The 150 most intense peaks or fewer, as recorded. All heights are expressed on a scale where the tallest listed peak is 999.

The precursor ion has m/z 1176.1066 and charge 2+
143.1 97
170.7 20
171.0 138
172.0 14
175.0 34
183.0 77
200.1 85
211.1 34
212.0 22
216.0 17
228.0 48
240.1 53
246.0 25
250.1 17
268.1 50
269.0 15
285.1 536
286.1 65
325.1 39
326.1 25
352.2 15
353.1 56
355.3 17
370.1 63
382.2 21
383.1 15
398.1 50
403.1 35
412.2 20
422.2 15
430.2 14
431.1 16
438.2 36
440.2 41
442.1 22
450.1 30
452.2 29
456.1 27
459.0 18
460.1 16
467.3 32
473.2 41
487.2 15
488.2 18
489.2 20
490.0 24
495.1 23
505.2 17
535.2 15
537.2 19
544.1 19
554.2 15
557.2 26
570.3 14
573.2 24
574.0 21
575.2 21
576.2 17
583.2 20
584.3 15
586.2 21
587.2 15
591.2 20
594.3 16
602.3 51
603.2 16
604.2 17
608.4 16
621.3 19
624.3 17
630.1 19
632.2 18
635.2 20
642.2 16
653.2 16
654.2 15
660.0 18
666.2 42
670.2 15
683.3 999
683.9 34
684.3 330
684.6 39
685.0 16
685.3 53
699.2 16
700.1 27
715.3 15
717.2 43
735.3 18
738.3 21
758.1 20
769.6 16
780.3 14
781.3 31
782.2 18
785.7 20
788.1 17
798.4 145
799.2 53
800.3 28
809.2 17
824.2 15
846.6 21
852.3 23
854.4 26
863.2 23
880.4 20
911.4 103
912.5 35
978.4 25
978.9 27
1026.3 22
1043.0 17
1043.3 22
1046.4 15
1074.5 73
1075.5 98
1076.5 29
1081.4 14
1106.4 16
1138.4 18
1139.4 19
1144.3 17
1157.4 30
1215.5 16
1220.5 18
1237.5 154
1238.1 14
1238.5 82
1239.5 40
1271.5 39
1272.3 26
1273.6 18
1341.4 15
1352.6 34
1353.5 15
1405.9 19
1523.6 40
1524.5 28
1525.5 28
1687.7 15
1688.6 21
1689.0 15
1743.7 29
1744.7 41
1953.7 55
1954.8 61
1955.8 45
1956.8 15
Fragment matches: 143.1 [a2], 171.0 [b2], 175.0 [y1], 228.0 [y2-H2O], 246.0 [y2], 268.1 [b3-NH3], 285.1 [b3], 370.1 [a4], 398.1 [b4], 456.1 [y4-NH3], 467.3 [a5], 473.2 [y4], 495.1 [b5], 586.2 [y5], 666.2 [y6-NH3], 683.3 [y6], 781.3 [y7-NH3], 782.2 [y7-NH3 M+1], 798.4 [y7], 799.2 [y7 M+1], 911.4 [y8], 912.5 [y8 M+1], 1074.5 [y9], 1237.5 [y10], 1352.6 [y11], 1353.5 [y11 M+1], 1523.6 [y13], 1524.5 [y13 M+1], 1743.7 [y15]
Match: GINIPLGYGNDYYIDPINLAR (confident)
Modified residues: none
Formula: C108H163N27O32
Theoretical neutral mass: 2350.1957 Da
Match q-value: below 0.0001
Order taken from the database: G1-I2, G7-Y8, G9-N10, N18-L19

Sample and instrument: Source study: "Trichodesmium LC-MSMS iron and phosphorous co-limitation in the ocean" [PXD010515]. The sample was sourced from Trichodesmium erythraeum IMS101. The sample: strain: IMS101. enzyme=trypsin. Spectra from Orbitrap Fusion. Fragment m/z values are accurate only to about 0.5.